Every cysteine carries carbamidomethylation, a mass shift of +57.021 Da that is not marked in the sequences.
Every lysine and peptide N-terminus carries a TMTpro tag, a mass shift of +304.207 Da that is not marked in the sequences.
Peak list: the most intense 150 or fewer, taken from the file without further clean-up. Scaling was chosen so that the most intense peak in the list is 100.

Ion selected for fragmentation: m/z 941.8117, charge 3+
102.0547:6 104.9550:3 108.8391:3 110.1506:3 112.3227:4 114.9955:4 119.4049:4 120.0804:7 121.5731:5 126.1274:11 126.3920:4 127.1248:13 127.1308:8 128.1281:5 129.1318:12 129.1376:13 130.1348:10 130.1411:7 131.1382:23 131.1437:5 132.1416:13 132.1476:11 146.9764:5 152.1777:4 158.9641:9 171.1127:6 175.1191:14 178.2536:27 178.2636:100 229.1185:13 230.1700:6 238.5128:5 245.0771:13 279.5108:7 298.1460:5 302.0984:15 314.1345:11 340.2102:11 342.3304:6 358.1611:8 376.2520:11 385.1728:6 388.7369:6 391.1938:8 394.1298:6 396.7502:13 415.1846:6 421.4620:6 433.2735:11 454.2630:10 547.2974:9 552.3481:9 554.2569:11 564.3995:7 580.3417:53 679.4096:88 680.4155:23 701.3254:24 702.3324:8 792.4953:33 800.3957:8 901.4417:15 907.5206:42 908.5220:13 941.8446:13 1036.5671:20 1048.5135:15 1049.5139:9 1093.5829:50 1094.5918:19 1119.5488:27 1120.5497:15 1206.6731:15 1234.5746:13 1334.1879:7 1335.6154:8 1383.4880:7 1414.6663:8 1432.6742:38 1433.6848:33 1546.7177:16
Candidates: {"AGFVLDEGLANPTDAFTVFYSER": "confident"}
Molecular formula: C123[13C]7H192N28[15N]2O40; Precursor error: +1.6 ppm; Intensity explained: 75%; Observed mass: 2822.413 Da
Peaks accounted for:
679.4096 b4
580.3417 b3
1093.5829 b8
907.5206 b6
1432.6742 y12
792.4953 b5
1433.6848 y12 13C
1119.5488 y9
701.3254 y5
131.1382 reporter ion
680.4155 b4 13C
1036.5671 b7
1094.5918 b8 13C
1546.7177 y13
901.4417 y7
302.0984 int DEG
1048.5135 y8
1120.5497 y9 13C
1206.6731 b9
175.1191 y1
1234.5746 y10
132.1416 reporter ion
129.1376 reporter ion
908.5220 b6 13C
229.1185 int LD
245.0771 int DE
127.1248 reporter ion
129.1318 reporter ion
376.2520 b1
554.2569 y4
132.1476 reporter ion
314.1345 int PTD
126.1274 reporter ion
433.2735 b2
130.1348 reporter ion
552.3481 a3
1049.5139 y8 13C
800.3957 y6
127.1308 reporter ion
1414.6663 y12-H2O
391.1938 y3
702.3324 y5 13C
358.1611 int LDE
1335.6154 y11
120.0804 imm F
130.1411 reporter ion
415.1846 int LDEG
385.1728 int PTDA
171.1127 int GL
102.0547 imm E
131.1437 reporter ion
128.1281 reporter ion

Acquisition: Origin (species): Mus musculus. Sample conditions: material: heart. Proteolysis was carried out with trypsin. Recorded with HCD fragmentation (instrument: Orbitrap Fusion Lumos).